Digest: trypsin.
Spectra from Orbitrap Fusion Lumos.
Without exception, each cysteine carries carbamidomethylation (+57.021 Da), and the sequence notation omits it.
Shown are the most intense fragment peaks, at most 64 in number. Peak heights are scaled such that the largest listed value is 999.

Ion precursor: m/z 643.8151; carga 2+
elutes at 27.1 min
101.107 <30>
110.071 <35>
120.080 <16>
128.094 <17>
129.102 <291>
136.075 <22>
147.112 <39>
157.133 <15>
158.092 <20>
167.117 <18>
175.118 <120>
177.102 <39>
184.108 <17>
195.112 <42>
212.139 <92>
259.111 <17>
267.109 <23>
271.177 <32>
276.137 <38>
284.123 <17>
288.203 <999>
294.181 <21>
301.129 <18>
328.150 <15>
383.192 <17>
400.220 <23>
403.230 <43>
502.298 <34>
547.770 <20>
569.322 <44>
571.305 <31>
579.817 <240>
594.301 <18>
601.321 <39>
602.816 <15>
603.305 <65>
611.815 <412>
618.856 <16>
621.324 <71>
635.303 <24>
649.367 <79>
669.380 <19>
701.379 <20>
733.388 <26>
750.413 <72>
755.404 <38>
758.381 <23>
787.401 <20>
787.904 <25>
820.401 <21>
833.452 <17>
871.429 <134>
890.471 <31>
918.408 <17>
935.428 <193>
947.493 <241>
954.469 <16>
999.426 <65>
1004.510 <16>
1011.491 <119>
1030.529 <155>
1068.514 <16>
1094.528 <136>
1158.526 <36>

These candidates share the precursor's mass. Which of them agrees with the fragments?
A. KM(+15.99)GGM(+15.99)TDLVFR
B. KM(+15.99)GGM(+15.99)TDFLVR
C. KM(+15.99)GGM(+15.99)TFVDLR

Option: C; peptide: KM(+15.99)GGM(+15.99)TFVDLR. Count the b and y ions that match: 7 for A, 7 for B and 11 for C.

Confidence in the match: 99%
Interpreted peaks: 101.11: a1, 120.08: immonium F, 158.09: y1-NH3, 175.12: y1, 212.14: b2-CH4SO, 259.11: b2-NH3, 271.18: y2-NH3, 276.14: b2, 288.20: y2, 403.23: y3, 502.30: y4, 611.82: prec-CH4SO^2, 635.30: prec-NH3^2, 649.37: y5, 733.39: y6-NH3, 750.41: y6, 820.40: b8-CH4SO, 833.45: y7-CH4SO, 890.47: y8-CH4SO, 935.43: b9-CH4SO, 947.49: y9-CH4SO, 954.47: y8, 999.43: b9, 1011.49: y9, 1094.53: y10-CH4SO, 1158.53: y10